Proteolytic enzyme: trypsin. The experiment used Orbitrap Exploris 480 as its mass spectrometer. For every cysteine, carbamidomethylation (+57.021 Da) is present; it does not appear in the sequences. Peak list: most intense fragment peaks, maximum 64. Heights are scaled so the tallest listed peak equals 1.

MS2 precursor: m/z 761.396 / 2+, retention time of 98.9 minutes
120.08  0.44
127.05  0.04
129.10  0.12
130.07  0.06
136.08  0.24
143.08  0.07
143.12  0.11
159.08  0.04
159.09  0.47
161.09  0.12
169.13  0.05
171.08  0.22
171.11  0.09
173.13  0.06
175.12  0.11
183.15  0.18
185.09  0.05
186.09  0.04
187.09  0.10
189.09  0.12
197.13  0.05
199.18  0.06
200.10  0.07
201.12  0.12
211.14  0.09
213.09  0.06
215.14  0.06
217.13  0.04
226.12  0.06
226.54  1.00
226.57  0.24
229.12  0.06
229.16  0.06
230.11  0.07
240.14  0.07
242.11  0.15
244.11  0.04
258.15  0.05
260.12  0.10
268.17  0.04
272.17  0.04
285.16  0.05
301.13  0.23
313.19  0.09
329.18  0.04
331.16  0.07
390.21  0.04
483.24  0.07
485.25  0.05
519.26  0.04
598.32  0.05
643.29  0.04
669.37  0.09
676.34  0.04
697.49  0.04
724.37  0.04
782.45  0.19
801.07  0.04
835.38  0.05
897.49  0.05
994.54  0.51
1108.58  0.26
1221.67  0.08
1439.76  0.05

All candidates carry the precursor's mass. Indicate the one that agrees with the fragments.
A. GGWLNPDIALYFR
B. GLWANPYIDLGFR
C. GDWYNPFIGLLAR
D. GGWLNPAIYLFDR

The answer is A. b and y ions matched in the spectrum: 10 for A, 3 for B, 1 for C and 6 for D.

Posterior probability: 99%
Matched peaks: {"120.08": "immonium F", "136.08": "immonium Y", "159.09": "immonium W", "175.12": "y1", "301.13": "b3", "485.25": "y3", "598.32": "y4", "669.37": "y5", "724.37": "y12-NH3(2+)", "782.45": "y6", "897.49": "y7", "994.54": "y8", "1108.58": "y9", "1221.67": "y10"}